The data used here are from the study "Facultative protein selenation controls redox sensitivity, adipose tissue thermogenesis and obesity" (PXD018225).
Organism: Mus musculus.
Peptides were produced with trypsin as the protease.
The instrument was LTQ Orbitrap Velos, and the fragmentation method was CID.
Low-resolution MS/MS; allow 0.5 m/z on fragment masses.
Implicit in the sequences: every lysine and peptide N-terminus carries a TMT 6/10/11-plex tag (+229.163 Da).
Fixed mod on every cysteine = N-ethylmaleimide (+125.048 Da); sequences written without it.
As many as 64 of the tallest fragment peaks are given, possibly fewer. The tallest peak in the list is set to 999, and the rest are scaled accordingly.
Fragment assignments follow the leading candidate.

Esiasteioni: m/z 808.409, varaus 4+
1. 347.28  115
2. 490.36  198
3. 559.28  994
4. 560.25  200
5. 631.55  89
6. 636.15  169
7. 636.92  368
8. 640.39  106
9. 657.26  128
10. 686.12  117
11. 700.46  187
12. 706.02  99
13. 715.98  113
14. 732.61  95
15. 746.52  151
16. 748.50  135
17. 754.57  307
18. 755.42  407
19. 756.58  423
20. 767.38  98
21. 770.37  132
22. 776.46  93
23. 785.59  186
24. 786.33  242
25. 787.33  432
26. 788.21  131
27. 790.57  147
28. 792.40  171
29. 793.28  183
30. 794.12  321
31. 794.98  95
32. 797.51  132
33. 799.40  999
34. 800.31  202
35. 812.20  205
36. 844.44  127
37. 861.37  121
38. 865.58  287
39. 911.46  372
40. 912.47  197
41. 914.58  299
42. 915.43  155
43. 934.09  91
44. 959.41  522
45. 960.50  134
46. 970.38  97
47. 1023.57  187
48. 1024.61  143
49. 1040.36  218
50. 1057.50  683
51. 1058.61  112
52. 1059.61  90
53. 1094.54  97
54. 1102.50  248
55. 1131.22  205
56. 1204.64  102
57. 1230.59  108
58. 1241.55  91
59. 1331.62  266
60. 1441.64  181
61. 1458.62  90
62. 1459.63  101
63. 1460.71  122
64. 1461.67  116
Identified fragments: 490.36 y3 | 559.28 b3 | 560.25 b3 M+1 | 657.26 y10 2+ | 746.52 b12 2+ | 754.57 b19 3+ | 756.58 y12 2+ | 812.20 b13 2+ | 865.58 b22 3+ | 914.58 b23 3+ | 959.41 b16 2+ | 970.38 y7 | 1023.57 b17 2+ | 1131.22 b19 2+ | 1204.64 b20 2+ | 1241.55 b10
Putative IDs:
- SNQLFNGHGGHIMPPTQSQFGEM(+15.99)GGK [highly likely]
Share of listed intensity explained: 32%
Backbone bonds with an ion: 11 of 25
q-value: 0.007
From protein: Eukaryotic translation initiation factor 4 gamma 2 (Eif4g2, Q62448)
Position in protein: 402-427